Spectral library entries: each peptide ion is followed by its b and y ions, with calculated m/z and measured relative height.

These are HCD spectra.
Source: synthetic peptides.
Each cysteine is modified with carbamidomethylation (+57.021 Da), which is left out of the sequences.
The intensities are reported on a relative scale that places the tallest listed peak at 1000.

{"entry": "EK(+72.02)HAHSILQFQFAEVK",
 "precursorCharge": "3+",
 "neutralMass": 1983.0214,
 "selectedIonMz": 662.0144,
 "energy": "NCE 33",
 "peak_list": [[868.456, 1000, "y7"], [147.113, 684, "y1"], [593.329, 668, "y5"], [246.181, 581, "y2"], [381.680, 566, "b6++"], [996.515, 552, "y8"], [988.521, 470, "b8"], [762.353, 462, "b6"], [721.388, 370, "y6"], [875.437, 366, "b7"], [558.793, 358, "b9++"], [446.261, 320, "y4"], [438.222, 313, "b7++"], [494.764, 305, "b8++"], [467.225, 263, "b3"], [675.321, 254, "b5"], [338.164, 214, "b5++"], [1116.580, 185, "b9"], [375.224, 176, "y3"], [538.262, 171, "b4"], [696.357, 145, "b11++"], [330.166, 142, "b2"], [805.410, 129, "b13++"], [632.328, 117, "b10++"], [1309.715, 96, "y11"], [1263.648, 61, "b10"], [1222.683, 59, "y10"], [827.939, 52, "y14++"], [769.891, 47, "b12++"]]}

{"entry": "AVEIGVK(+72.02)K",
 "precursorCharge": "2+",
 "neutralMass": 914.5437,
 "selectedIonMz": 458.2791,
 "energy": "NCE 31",
 "peak_list": [[171.113, 1000, "b2"], [503.319, 770, "y4"], [745.445, 759, "y6"], [347.229, 511, "y2"], [616.403, 470, "y5"], [300.155, 381, "b3"], [147.113, 131, "y1"], [446.297, 71, "y3"], [252.163, 45, "y4++"], [844.514, 37, "y7"], [413.239, 30, "b4"], [308.705, 14, "y5++"], [422.761, 12, "y7++"], [569.329, 9, "b6"], [769.445, 8, "b7"], [373.226, 3, "y6++"]]}

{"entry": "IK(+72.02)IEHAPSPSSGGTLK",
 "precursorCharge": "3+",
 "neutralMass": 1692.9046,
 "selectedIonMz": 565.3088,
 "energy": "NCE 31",
 "peak_list": [[147.113, 1000, "y1"], [260.197, 638, "y2"], [314.207, 555, "b2"], [746.404, 462, "y8"], [764.430, 369, "b6"], [347.200, 338, "b5++"], [431.245, 296, "b7++"], [465.748, 220, "y10++"], [690.859, 213, "y14++"], [373.706, 194, "y8++"], [382.719, 158, "b6++"], [475.287, 155, "y5"], [790.918, 99, "y15++"], [649.352, 86, "y7"], [474.761, 75, "b8++"], [693.393, 72, "b5"], [833.436, 59, "y9"], [427.292, 56, "b3"], [418.266, 50, "y4"], [562.320, 48, "y6"], [948.515, 33, "b8"], [417.222, 27, "y9++"], [523.287, 24, "b9++"], [610.320, 21, "b11++"]]}

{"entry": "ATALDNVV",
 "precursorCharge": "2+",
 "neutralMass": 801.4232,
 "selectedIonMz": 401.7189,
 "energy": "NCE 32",
 "peak_list": [[118.086, 1000, "y1"], [685.352, 625, "b7"], [173.092, 234, "b2"], [472.240, 175, "b5"], [357.213, 167, "b4"], [586.283, 158, "b6"], [244.129, 144, "b3"], [217.155, 46, "y2"], [630.346, 34, "y6"], [331.198, 25, "y3"], [559.309, 10, "y5"]]}